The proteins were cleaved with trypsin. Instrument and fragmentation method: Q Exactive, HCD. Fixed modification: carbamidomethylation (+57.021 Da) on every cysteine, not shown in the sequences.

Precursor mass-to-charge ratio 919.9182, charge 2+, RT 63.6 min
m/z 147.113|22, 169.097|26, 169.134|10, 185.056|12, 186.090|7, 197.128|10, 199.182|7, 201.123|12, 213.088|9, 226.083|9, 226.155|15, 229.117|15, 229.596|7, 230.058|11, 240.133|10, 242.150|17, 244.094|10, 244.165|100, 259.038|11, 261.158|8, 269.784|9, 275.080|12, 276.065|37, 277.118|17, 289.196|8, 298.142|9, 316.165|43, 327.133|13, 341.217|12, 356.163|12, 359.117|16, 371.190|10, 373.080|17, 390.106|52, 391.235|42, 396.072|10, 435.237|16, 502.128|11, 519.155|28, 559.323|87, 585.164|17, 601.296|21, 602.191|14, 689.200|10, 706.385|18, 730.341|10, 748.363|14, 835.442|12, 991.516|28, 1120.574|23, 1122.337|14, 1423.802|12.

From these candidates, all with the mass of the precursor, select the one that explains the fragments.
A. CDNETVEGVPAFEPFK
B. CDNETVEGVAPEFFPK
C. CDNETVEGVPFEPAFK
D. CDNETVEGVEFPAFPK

Answer: D (CDNETVEGVEFPAFPK). b and y ions matched to peaks: 8 for A, 9 for B, 7 for C and 11 for D.

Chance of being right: 99%
Matched peaks:
147.113	y1
244.165	y2
391.235	y3
559.323	y5
706.385	y6
835.442	y7
991.516	y9
1120.574	y10
276.065	b2
390.106	b3
519.155	b4
226.155	y2-H2O
373.080	b3-NH3
502.128	b4-NH3
602.191	b5-H2O
169.097	PA internal
201.123	TV internal
226.083	NE-H2O internal
229.117	VE internal
244.094	NE internal
277.118	EF internal
316.165	FPA internal
359.117	DNE internal